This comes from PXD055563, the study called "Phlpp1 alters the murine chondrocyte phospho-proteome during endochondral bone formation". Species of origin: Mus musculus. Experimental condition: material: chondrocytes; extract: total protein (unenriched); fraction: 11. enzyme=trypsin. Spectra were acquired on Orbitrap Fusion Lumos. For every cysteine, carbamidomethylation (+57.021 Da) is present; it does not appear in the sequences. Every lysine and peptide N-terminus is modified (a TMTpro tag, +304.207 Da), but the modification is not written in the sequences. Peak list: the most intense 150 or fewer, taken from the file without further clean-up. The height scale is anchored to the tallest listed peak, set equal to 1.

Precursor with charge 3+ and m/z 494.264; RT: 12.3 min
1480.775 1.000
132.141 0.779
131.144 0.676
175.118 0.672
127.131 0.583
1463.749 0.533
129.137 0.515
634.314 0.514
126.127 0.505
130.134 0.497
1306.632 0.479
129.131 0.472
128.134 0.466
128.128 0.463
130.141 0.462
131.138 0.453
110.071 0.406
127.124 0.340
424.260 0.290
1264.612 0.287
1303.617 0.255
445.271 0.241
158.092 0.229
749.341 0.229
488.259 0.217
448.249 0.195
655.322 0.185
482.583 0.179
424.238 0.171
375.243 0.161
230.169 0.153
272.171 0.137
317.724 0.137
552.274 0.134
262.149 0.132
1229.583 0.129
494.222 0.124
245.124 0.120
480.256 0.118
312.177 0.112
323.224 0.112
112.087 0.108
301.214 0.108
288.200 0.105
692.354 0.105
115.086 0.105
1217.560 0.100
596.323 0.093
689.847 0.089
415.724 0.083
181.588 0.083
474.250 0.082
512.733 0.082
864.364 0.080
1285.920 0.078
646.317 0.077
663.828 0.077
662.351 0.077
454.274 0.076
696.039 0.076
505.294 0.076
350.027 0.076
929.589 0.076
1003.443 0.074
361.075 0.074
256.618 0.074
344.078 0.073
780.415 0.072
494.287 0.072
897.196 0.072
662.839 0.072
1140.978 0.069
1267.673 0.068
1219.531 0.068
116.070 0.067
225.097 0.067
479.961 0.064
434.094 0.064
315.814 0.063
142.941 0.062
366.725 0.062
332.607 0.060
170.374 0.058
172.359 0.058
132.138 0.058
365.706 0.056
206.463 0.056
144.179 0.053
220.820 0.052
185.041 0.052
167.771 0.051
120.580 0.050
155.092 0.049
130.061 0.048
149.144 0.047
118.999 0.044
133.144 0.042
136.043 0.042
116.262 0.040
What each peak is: 175.12 is y1 +R | 262.15 is y2 +S | 448.25 is y4 +SV | 634.31 is y6 +GE | 749.34 is y7 +D | 864.36 is y8 +D | 366.73 is b3 2+ +RRD | 424.24 is b4 2+ +D | 158.09 is y1-NH3 | 245.12 is y2-NH3 | 1003.44 is y9-NH3 | 415.72 is b4-NH3 2+ | 552.27 is b7-NH3 2+ | 488.26 is p-H2O 3+ | 1480.78 is p | 112.09 is immonium R-NH3 | 126.13 is tag reporter | 127.12 is tag reporter | 127.13 is tag reporter | 128.13 is tag reporter | 128.13 is tag reporter | 129.13 is tag reporter | 129.14 is tag reporter | 130.13 is tag reporter | 130.14 is tag reporter | 131.14 is tag reporter | 131.14 is tag reporter | 132.14 is tag reporter | 132.14 is tag reporter | 133.14 is tag reporter
Likeliest peptide: RRDDGESVSR, 99%
Modified residues: only the fixed ones | Elemental formula: C52[13C]7H102N20[15N]2O22 | Theoretical neutral mass: 1479.7715 Da | Matched intensity: 58% | Bonds covered: 6 of 9 | Precursor neutral mass: 1479.770 Da